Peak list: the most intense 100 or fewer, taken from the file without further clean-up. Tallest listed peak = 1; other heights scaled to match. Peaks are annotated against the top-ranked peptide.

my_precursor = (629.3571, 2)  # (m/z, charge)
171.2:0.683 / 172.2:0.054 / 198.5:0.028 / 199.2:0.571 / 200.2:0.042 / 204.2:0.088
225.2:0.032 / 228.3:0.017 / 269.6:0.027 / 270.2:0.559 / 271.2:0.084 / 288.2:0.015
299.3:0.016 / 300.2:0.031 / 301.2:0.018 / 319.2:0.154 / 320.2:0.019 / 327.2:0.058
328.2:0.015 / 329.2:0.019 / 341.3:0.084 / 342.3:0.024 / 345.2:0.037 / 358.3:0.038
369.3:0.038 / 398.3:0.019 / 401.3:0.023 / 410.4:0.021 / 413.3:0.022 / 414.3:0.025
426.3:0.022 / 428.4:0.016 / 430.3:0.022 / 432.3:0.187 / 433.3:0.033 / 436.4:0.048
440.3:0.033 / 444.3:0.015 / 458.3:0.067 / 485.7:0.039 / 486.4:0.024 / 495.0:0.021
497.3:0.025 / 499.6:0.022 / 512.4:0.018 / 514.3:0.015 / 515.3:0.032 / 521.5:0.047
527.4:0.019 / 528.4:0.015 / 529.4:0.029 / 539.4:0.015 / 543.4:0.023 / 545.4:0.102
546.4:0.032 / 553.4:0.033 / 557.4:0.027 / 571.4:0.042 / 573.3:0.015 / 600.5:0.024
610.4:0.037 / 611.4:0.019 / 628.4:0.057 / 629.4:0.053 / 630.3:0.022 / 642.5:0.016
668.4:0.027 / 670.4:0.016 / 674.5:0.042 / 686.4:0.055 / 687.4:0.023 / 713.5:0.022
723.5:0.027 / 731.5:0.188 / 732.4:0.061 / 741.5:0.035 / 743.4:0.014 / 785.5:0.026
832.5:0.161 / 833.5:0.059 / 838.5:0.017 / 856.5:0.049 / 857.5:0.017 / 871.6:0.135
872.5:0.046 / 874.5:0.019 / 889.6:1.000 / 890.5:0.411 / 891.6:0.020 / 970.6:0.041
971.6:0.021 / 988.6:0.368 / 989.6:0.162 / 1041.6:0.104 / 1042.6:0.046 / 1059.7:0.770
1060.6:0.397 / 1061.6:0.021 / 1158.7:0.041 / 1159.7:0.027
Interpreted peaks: 889.6: y9, 1059.7: y11, 171.2: a2, 199.2: b2, 270.2: b3, 890.5: y9 M+1, 1060.6: y11 M+1, 988.6: y10, 731.5: y7, 432.3: y4, 989.6: y10 M+1, 832.5: y8, 319.2: y3, 871.6: y9-H2O, 1041.6: y11-H2O, 545.4: y5, 204.2: y2, 341.3: a4, 732.4: y7 M+1, 833.5: y8 M+1, 674.5: y6, 1158.7: y12, 970.6: y10-H2O, 369.3: b4, 433.3: y4 M+1, 546.4: y5 M+1, 1159.7: y12 M+1, 414.3: y4-H2O, 426.3: b5
Proposed peptide: VVAVGTGEIIDGK (confidence 99%)
Modified residues: none
Molecular formula: C55H96N14O19
Calculated mass: 1256.6976 Da
Share of listed intensity explained: 76%
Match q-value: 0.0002

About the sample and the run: Sample details: organism: enrichment culture (Acetobacterium wieringae and Comamonas sp.); material: cells; medium: H2/bicarbonate minimal medium; treatment: no isoprene; time: 10 days. The proteins were cleaved with trypsin. Instrument and fragmentation method: Orbitrap Fusion Lumos, HCD. Fragment m/z values are accurate only to about 0.5.